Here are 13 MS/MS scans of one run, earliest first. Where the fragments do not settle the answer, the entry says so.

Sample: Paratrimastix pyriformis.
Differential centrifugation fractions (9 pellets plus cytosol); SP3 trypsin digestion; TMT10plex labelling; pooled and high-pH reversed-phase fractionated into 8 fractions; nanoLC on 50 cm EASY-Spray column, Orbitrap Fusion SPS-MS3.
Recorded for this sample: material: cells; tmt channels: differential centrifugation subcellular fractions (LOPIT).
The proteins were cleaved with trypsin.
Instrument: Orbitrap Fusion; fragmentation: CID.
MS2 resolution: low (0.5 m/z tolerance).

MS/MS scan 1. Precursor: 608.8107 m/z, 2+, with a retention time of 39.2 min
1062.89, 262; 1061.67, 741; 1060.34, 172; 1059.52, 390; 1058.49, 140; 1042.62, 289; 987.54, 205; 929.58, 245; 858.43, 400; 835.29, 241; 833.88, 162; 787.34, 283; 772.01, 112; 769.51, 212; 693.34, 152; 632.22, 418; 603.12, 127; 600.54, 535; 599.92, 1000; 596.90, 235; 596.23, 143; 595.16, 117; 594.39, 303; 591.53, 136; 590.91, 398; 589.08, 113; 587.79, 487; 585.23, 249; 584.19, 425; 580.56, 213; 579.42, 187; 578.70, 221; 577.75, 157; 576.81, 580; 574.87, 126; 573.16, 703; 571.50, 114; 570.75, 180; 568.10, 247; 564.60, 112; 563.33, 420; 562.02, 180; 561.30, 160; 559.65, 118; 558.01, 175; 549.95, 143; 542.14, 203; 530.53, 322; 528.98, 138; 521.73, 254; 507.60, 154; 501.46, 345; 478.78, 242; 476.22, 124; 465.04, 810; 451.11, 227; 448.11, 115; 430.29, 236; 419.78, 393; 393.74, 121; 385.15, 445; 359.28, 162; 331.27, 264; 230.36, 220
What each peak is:
599.92 parent-H2O++
632.22 b4+
858.43 y7+
501.46 b3+
1042.62 b7+
787.34 y6+
331.27 a1+
929.58 b6+
430.29 b2+
769.51 b5+
359.28 b1+
448.11 y3+
Best match: [+229.1629]-EAAMHC[+57.0215]IR
Confidence in the match: very strong, 98%
Intensity explained: 23%; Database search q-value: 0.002; Specificity: one end was not made by the enzyme

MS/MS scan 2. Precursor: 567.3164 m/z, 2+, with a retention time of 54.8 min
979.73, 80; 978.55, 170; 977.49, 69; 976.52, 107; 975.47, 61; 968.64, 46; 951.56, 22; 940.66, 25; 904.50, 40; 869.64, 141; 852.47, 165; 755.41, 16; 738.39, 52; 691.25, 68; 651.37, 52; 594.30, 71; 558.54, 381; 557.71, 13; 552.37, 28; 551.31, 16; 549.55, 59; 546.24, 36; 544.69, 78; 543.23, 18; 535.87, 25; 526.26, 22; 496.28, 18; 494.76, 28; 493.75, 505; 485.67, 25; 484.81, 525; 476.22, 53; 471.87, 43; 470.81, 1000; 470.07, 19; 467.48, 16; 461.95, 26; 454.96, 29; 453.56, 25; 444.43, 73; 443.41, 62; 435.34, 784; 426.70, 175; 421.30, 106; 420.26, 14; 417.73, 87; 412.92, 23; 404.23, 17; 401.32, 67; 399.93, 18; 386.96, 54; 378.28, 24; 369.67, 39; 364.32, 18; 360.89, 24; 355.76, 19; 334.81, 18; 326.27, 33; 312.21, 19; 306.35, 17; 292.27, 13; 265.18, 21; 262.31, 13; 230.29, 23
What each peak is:
435.34 b7++
484.81 b8++
558.54 parent-H2O++
852.47 b7-NH3+
869.64 b7+
691.25 y7+
443.41 b2+
651.37 b5-NH3+
738.39 b6-NH3+
968.64 b8+
951.56 b8-NH3+
265.18 y2+
Best match: [+229.1629]-GRPAGSNVF
Confidence in the match: very strong, 99%
Intensity explained: 39%; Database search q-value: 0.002; Specificity: one end was not made by the enzyme

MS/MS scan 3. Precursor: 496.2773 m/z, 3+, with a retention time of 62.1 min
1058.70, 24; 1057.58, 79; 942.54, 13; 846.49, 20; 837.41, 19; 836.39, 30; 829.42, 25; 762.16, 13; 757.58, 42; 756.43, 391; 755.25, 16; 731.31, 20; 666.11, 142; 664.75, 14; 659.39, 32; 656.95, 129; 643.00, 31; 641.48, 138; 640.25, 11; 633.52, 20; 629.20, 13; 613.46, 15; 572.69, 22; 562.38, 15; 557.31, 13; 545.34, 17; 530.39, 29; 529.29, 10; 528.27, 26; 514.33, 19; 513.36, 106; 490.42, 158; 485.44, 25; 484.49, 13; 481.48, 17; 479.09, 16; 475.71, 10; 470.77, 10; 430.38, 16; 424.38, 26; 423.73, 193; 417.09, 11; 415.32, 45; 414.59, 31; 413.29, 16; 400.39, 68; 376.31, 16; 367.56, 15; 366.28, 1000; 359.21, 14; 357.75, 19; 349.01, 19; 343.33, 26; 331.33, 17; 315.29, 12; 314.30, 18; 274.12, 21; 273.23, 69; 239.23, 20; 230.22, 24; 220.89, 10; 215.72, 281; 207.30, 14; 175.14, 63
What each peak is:
366.28 y6++
756.43 b5+
215.72 y3++
423.73 y7++
490.42 parent-H2O+++
641.48 b4+
656.95 b10++
513.36 b3+
1057.58 b8+
273.23 y4++
400.39 b2+
175.14 y1+
757.58 b5+ iso1
528.27 y4-NH3+
343.33 b1+
485.44 a3+
829.42 y7-NH3+
1058.70 b8+ iso1
572.69 y10++
846.49 y7+
514.33 b3+ iso1
529.29 y4-NH3+ iso1
Best match: [+229.1629]-LGLQN[+0.9840]GEDVRR
Confidence in the match: very strong, 99%
Intensity explained: 77%; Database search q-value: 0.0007

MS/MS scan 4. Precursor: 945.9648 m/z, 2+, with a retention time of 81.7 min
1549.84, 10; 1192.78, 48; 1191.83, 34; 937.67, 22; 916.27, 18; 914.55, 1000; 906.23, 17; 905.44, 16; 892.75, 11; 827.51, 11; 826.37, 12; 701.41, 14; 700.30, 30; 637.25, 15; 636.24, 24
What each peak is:
1191.83 b10+
700.30 y5+
701.41 y5+ iso1
Best match: [+229.1629]-LGGAAQVSYDYNTM[+15.9949]R
Confidence in the match: weak, 60%

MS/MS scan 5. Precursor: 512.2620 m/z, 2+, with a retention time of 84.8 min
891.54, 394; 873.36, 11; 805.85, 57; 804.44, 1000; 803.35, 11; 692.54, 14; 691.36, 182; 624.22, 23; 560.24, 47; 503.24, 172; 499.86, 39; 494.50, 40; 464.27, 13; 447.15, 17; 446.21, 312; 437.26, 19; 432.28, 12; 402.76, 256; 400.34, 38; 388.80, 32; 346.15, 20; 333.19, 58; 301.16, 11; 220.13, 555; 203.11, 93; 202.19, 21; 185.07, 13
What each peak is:
804.44 b5+
220.13 y2+
891.54 b6+
691.36 b4+
503.24 parent-H2O++
203.11 y2-NH3+
333.19 y3+
560.24 b3+
400.34 b2+
624.22 y5+
202.19 y2-H2O+
692.54 b4+ iso1
Best match: [+229.1629]-AVC[+57.0215]MISN
Confidence in the match: very strong, 99%
Intensity explained: 75%; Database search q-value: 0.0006; Specificity: one end was not made by the enzyme

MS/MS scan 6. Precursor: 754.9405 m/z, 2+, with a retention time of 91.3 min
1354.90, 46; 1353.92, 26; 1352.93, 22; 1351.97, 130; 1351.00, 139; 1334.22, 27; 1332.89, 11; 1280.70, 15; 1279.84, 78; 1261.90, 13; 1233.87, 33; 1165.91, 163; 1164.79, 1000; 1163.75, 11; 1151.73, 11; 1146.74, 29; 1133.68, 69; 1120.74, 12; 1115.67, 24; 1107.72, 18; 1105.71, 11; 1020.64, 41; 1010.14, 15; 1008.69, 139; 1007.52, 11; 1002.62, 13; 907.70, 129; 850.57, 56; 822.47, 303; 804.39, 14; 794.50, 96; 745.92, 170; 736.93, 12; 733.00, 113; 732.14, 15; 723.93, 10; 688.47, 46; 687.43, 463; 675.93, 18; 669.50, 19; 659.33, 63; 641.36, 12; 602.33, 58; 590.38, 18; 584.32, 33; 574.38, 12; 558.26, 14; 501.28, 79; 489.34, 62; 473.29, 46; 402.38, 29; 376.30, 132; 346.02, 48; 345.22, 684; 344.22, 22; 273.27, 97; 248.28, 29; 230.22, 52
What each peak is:
1164.79 y9+
345.22 b1+
687.43 y4+
822.47 b6+
745.92 parent-H2O++
1165.91 y9+ iso1
1008.69 y7+
376.30 y1+
907.70 y6+
794.50 a6+
501.28 b3+
1133.68 b9+
659.33 b5+
489.34 y2+
602.33 b4+
850.57 y5+
473.29 a3+
688.47 y4+ iso1
1020.64 b8+
584.32 b4-H2O+
402.38 b2+
1146.74 y9-H2O+
1115.67 b9-H2O+
590.38 y3+
804.39 b6-H2O+
641.36 b5-H2O+
Best match: [+229.1629]-N[+0.9840]GVTGYPTLK[+229.1629]
Confidence in the match: very strong, 99%
Intensity explained: 78%; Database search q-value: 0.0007

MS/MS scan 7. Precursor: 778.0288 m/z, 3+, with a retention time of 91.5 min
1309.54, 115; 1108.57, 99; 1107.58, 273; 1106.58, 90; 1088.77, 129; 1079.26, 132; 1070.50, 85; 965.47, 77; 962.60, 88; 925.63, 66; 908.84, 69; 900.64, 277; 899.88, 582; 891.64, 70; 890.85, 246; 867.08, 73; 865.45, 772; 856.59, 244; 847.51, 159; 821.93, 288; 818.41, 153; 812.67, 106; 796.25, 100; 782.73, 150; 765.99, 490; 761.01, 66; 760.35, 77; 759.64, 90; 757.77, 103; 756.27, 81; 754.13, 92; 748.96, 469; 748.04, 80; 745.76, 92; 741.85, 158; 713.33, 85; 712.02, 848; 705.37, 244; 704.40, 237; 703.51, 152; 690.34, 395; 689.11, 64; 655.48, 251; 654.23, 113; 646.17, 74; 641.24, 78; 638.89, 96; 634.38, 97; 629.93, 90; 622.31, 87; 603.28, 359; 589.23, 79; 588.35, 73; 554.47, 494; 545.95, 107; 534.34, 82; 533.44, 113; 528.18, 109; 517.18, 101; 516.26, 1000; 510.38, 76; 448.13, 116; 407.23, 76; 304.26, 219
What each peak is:
516.26 y4+
865.45 b14++
899.88 b15-H2O++
748.96 b12-H2O++
690.34 y6+
603.28 y5+
821.93 b13++
705.37 b4+
856.59 b14-H2O++
304.26 y2+
847.51 b6+
818.41 y7+
757.77 b12++
517.18 y4+ iso1
634.38 b3+
1106.58 b9+
962.60 b7+
1070.50 b18-H2O++
965.47 y8+
510.38 b8++
908.84 b15++
Best match: [+229.1629]-YLQAAADGSC[+57.0215]TFQSSPN[+0.9840]ER
Confidence in the match: strong, 95%
Intensity explained: 47%; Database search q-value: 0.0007

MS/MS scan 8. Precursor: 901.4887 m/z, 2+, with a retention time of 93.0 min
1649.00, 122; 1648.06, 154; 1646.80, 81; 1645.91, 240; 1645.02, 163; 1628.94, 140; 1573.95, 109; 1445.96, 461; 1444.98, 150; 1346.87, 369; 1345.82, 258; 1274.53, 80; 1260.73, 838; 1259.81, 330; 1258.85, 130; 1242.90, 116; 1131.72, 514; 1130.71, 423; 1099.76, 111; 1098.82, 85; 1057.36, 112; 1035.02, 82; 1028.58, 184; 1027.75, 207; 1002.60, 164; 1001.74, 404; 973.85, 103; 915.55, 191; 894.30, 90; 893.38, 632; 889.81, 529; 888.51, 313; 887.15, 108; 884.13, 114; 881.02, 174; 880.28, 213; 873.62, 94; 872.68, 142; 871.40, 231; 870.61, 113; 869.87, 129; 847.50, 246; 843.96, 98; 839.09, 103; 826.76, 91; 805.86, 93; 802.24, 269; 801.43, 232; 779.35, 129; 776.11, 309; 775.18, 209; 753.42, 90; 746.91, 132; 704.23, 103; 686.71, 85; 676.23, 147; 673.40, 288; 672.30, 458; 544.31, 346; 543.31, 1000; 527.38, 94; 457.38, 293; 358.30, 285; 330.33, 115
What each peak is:
543.31 y5+
893.38 parent-NH3++
672.30 y6+
1130.71 b8+
1001.74 b7+
1259.81 b9+
888.51 b6+
457.38 b2+
358.30 b1+
1345.82 y12+
801.43 y7+
871.40 b6-NH3+
1027.75 y9+
1002.60 b7+ iso1
1444.98 y13+
1258.85 y11+
330.33 a1+
870.61 b6-H2O+
704.23 b4+
527.38 b3-NH3+
1098.82 y10+
Best match: [+229.1629]-QVSC[+57.0215]ALIEEPTAVR
Confidence in the match: very strong, 99%
Intensity explained: 42%; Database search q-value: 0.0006; Specificity: one end was not made by the enzyme

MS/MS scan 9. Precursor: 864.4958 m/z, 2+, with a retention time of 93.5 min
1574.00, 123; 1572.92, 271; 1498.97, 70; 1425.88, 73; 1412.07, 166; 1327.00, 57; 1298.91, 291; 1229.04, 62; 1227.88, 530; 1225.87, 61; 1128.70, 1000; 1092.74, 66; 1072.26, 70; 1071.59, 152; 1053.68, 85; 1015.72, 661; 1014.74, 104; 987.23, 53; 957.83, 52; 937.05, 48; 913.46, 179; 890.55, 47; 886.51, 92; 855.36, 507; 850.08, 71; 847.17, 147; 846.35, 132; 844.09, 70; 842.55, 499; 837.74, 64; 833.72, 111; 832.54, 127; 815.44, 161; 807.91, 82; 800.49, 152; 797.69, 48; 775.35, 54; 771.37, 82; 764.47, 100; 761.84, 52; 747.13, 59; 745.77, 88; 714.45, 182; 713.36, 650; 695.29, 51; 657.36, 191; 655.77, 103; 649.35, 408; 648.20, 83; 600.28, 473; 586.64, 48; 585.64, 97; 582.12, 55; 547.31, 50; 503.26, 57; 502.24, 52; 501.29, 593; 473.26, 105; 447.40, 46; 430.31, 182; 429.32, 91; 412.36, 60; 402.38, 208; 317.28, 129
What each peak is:
1128.70 y12+
1015.72 b9+
713.36 y7+
501.29 b3+
1227.88 y13+
855.36 parent-H2O++
842.55 y8+
600.28 b4+
1298.91 y14+
402.38 y4+ or a2+
657.36 b5+
430.31 b2+
913.46 y9+
815.44 b7+
1071.59 y11+
317.28 b1+
473.26 a3+
1014.74 y10+
886.51 b8+
1053.68 y11-H2O+
1425.88 b13+
1229.04 y13+ iso1
1225.87 b11+
412.36 b2-H2O+
503.26 y5+
1327.00 b12+
502.24 b3+ iso1
797.69 b7-H2O+
Best match: [+229.1629]-SLAVGGTAQ[+0.9840]PITVGAR
Confidence in the match: very strong, 99%
Intensity explained: 67%; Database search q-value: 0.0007

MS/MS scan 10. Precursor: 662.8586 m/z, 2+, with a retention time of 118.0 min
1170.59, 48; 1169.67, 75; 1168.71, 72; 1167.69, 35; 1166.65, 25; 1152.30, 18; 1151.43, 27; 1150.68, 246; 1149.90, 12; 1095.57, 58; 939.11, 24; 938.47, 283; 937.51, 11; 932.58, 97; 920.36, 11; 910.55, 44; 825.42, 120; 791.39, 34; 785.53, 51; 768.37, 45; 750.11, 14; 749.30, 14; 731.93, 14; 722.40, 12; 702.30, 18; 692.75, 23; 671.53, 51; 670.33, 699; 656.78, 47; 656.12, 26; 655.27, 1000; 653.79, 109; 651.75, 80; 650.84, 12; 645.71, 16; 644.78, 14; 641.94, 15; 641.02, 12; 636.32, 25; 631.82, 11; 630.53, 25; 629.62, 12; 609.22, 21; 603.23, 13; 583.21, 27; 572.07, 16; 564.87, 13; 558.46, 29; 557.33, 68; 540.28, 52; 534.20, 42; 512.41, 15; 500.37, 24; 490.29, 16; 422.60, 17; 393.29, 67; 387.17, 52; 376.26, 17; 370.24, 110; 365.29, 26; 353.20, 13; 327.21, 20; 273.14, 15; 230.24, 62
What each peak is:
655.27 b3+
670.33 y6+
938.47 b6+
1150.68 b8+
825.42 b5+
370.24 y3-NH3+
653.79 parent-H2O++
932.58 y8+
557.33 y5+
387.17 y3+
671.53 y6+ iso1
785.53 y7+
910.55 a6+
558.46 y5+ iso1
365.29 a1+
656.12 b3+ iso1
500.37 y4+
Best match: [+229.1629]-YFDLGLPN[+0.9840]R
Confidence in the match: very strong, 99%
Intensity explained: 70%; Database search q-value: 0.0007

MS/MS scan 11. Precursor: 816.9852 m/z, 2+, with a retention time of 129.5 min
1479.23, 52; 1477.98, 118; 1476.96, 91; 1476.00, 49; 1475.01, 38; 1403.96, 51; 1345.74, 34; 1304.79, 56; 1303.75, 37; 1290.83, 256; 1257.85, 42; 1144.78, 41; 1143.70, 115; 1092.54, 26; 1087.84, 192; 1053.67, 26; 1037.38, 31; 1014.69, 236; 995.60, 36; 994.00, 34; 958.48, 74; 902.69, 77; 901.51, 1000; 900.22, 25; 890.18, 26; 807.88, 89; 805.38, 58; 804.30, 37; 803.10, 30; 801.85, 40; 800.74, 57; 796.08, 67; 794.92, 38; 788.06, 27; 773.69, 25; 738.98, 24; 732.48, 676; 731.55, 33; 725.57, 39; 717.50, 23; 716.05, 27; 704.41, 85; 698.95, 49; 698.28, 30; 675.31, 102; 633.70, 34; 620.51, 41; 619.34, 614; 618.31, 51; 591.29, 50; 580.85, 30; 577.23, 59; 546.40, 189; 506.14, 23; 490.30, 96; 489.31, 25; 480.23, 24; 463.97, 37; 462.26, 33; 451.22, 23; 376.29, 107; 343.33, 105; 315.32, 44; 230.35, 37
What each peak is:
901.51 y6+
732.48 b4+
619.34 b3+
1290.83 y9+
1014.69 y7+
546.40 y3+
1143.70 y8+
376.29 y1+
343.33 b1+
675.31 y4+
490.30 b2+
807.88 parent-H2O++
704.41 a4+
902.69 y6+ iso1
958.48 b6+
315.32 a1+
1257.85 b9+
620.51 b3+ iso1
1144.78 y8+ iso1
462.26 a2+
489.31 y2+
Best match: [+229.1629]-LFQ[+0.9840]IPEEGLK[+229.1629]
Confidence in the match: very strong, 99%
Intensity explained: 68%; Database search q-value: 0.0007

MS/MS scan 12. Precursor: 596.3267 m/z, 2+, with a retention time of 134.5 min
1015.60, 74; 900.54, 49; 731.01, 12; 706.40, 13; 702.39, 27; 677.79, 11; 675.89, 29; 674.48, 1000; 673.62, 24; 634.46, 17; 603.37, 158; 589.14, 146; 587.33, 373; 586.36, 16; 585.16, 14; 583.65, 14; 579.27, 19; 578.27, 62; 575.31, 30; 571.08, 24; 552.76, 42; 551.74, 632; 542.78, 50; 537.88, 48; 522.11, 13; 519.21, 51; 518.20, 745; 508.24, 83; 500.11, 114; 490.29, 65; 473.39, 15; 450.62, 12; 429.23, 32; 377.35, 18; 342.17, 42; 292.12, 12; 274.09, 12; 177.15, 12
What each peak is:
674.48 b4+
518.20 y5+
587.33 parent-H2O++
603.37 b3+
589.14 y6+
500.11 y5-H2O+
1015.60 b7+
490.29 b2+
519.21 y5+ iso1
900.54 b6+
575.31 a3+
702.39 y7+
292.12 y3+
Best match: [+229.1629]-FLLAPQ[+0.9840]DSA
Confidence in the match: very strong, 98%
Intensity explained: 69%; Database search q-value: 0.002

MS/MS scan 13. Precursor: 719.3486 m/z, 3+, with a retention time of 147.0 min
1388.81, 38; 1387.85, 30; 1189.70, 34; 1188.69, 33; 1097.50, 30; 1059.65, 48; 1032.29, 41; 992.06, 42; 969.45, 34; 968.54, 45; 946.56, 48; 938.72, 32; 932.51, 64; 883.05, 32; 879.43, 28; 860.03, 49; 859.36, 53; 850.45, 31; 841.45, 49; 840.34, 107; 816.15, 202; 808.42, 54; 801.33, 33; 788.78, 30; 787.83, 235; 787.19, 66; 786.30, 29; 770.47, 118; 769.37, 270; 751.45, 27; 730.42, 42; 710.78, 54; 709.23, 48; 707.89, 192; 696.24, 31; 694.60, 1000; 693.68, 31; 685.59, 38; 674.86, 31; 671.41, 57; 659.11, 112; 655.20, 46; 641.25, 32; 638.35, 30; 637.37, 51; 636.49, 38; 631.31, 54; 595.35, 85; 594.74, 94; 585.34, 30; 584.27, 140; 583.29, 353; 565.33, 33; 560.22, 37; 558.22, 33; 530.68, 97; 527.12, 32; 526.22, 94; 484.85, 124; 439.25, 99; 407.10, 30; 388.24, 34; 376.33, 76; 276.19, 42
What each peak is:
694.60 b11++
583.29 y5+
769.37 y6+
787.83 b12++
816.15 b13++
584.27 y5+ iso1
484.85 y8++
770.47 y6+ iso1
659.11 b10++
840.34 y7+
439.25 y3+
530.68 b8++
594.74 b9++
526.22 y4+
671.41 b5+
859.36 b14++
841.45 y7+ iso1
946.56 b7+
1059.65 b8+
968.54 y8+
276.19 y2+
969.45 y8+ iso1
558.22 b4+
565.33 y5-H2O+
1188.69 b9+
527.12 y4+ iso1
850.45 b14-H2O++
1097.50 y9+
751.45 y6-H2O+
Best match: [+229.1629]-AADALDC[+57.0215]LEQAWGSYTR
Confidence in the match: very strong, 99%
Intensity explained: 69%; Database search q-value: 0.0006; Specificity: one end was not made by the enzyme